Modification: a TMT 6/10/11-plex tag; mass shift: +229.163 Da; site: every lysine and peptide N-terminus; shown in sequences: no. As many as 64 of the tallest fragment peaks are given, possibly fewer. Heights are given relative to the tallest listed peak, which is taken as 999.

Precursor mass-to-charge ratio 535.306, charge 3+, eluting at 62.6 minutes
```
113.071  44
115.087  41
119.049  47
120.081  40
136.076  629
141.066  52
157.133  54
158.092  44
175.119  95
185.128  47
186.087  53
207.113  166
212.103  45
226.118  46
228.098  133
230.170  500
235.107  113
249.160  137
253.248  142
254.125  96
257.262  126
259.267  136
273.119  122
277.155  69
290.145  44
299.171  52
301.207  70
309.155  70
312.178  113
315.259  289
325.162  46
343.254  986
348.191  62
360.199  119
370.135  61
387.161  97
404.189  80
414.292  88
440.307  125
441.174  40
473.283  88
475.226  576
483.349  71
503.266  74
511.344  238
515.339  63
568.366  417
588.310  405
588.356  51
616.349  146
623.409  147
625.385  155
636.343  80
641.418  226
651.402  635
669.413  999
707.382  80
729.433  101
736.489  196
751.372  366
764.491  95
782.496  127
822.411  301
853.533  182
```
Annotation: 290.145 y2 +RD | 404.189 y3 +N | 475.226 y4 +A | 588.310 y5 +L | 751.372 y6 +Y | 822.411 y7 +A | 343.254 b1 +L | 440.307 b2 +P | 511.344 b3 +A | 568.366 b4 +G | 669.413 b5 +T | 782.496 b6 +I | 853.533 b7 +A | 273.119 y2-17 | 387.161 y3-17 | 651.402 b5-18 | 764.491 b6-18 | 315.259 a1 | 483.349 a3 | 641.418 a5 | 157.133 IA-28 internal | 158.092 AN-28 internal | 185.128 IA internal | 186.087 AN internal | 207.113 AY-28 internal | 226.118 PAG internal | 235.107 AY internal | 249.160 YL-28 internal | 277.155 YL internal | 299.171 LAN internal | 348.191 IAY internal | 136.076 immonium Y | 230.170 whole tag
Interpretation: LPAGTIAYLANRD
Estimated confidence: firm
PTMs: only the fixed ones | Formula: C69[13C]4H119N18[15N]O21 | Calculated monoisotopic mass: 1602.8932 Da | Backbone bonds with an ion: 11 of 12 | Neutral mass: 1602.896 Da | Order taken from the database: R12-D13

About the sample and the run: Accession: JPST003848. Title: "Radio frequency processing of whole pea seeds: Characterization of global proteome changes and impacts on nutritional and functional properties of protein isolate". Origin (species): Lathyrus oleraceus subsp. oleraceus. Conditions of this sample: material: seed protein isolate. The digestion used trypsin. Data were collected on Q Exactive.